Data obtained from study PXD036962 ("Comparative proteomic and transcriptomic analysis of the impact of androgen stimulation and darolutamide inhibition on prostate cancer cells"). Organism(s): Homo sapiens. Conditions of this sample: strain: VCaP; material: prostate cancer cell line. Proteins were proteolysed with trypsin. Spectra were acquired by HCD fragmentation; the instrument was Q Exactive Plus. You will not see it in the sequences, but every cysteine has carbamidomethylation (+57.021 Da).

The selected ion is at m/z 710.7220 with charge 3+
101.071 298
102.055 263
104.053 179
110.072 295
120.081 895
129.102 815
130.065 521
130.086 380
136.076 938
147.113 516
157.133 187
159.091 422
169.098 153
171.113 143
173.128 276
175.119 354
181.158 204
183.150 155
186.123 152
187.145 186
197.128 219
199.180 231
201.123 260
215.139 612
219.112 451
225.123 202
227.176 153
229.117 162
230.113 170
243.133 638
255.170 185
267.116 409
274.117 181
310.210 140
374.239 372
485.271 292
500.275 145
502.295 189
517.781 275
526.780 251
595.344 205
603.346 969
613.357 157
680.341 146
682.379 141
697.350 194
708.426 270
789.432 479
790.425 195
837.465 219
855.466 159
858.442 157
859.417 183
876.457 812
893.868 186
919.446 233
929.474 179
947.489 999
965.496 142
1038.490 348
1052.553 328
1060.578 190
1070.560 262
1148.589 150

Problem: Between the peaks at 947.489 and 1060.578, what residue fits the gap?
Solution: Gap: 113.089 | Match: leucine or isoleucine (L/I) | Residue mass: 113.084

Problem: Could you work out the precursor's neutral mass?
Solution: M = (m/z − 1.00728) × 3 = 2129.144 Da.

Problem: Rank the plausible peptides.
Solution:
1. ELIKELEQSLASWTQNLK, 99%

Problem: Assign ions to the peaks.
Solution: immonium Q (101.071) | a1 (102.055) | y1-18 (129.102) | y1-17 (130.086) | y1 (147.113) | immonium W (159.091) | int(SL-28) (173.128) | int(LI-28) (199.180) | int(SL) (201.123) | a2 (215.139) | b2-18 (225.123) | int(LI) (227.176) | int(TQ) (230.113) | b2 (243.133) | int(SW) (274.117) | y3 (374.239) | y4-17 (485.271) | y4 (502.295) | b9-18^2 (526.780) | b5-18 (595.344) | y5 (603.346) | b5 (613.357) | b6-18 (708.426) | y6 (789.432) | b7-18 (837.465) | b7 (855.466) | y7-18 (858.442) | y7-17 (859.417) | y7 (876.457) | y8-18 (929.474) | y8 (947.489) | b9-18 (1052.553) | y9 (1060.578) | b9 (1070.560)

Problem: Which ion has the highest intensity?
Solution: Ion: y8. m/z: 947.489. Corresponds to the last 8 residues (ASWTQNLK), charge 1+.

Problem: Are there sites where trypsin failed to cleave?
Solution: 1 (after K4).